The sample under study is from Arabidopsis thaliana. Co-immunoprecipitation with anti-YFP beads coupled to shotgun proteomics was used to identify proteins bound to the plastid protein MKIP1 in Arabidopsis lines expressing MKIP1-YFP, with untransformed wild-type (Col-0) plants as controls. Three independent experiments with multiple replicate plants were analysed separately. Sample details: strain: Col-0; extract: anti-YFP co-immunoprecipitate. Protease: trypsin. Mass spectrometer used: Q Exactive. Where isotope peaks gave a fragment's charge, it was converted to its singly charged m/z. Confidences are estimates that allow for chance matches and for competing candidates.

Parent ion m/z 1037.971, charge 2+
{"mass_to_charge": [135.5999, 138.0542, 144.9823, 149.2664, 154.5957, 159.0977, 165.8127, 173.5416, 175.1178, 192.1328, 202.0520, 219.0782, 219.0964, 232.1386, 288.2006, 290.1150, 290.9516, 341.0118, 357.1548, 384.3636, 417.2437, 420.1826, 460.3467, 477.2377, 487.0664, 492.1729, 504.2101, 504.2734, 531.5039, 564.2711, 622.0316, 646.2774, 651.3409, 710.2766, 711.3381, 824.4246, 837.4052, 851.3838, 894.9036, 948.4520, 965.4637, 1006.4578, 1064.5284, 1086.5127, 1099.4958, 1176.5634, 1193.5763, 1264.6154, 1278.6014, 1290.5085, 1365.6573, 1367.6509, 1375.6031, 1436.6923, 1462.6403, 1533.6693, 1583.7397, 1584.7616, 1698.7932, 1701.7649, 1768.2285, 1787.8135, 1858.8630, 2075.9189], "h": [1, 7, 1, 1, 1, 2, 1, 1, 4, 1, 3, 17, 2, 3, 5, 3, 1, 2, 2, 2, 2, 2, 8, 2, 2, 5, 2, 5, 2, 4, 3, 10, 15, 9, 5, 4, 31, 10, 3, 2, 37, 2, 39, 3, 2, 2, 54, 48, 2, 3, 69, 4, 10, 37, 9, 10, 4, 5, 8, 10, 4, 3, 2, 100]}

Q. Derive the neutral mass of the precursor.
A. Evaluating 2 × (m/z − 1.00728) gives 2073.927 Da.

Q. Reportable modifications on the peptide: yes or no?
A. Yes, it has oxidation on M2.

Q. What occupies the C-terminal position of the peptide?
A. Arginine, i.e. R.

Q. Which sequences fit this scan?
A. AM[Oxidation]ASDFATAEVQGEFSELR (0.99)

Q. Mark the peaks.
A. 175.1178 y1, 288.2006 y2, 417.2437 y3, 504.2734 y4, 651.3409 y5, 837.4052 y7, 965.4637 y8, 1064.5284 y9, 1193.5763 y10, 1264.6154 y11, 1365.6573 y12, 1436.6923 y13, 1698.7932 y15, 219.0782 b2, 290.1150 b3, 492.1729 b5, 710.2766 b7, 646.2774 b7-CH4SO

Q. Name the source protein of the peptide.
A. Helicase ATP-binding domain-containing protein (AXX17_At5g33380, A0A178UJD5), residues 133 to 151; the same sequence is also encoded elsewhere (other genes: 4).